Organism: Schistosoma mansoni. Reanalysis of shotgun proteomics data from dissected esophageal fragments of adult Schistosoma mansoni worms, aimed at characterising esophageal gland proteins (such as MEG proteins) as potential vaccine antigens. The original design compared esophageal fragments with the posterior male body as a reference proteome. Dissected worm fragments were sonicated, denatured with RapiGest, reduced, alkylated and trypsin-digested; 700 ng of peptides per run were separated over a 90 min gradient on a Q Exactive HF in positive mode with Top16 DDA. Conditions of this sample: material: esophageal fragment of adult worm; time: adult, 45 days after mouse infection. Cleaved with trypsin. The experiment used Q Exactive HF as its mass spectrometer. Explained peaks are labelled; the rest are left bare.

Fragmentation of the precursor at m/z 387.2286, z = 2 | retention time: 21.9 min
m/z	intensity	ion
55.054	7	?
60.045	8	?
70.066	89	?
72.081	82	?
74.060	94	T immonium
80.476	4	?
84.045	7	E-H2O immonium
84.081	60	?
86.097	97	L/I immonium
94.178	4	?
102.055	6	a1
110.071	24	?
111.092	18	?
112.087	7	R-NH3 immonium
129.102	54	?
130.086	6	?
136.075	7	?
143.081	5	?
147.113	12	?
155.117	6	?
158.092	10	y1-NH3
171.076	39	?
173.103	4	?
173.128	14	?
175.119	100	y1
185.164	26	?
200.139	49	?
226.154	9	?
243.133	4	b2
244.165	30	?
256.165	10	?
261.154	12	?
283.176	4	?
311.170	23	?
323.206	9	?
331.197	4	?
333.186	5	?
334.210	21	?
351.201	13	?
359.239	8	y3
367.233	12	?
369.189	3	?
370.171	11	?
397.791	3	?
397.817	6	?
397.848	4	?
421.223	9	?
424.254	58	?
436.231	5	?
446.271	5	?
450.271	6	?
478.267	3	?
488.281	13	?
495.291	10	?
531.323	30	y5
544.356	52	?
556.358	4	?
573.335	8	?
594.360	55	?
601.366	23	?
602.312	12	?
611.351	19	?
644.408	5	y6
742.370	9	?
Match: ELATLAR (probable)
Modified residues: none
Molecular formula: C33H60N10O11
Calculated mass: 772.4443 Da
Explained intensity: 27%
Cleavages seen: 4 of 6
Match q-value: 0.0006
Residues whose order the peaks leave open: A3-T4, L5-A6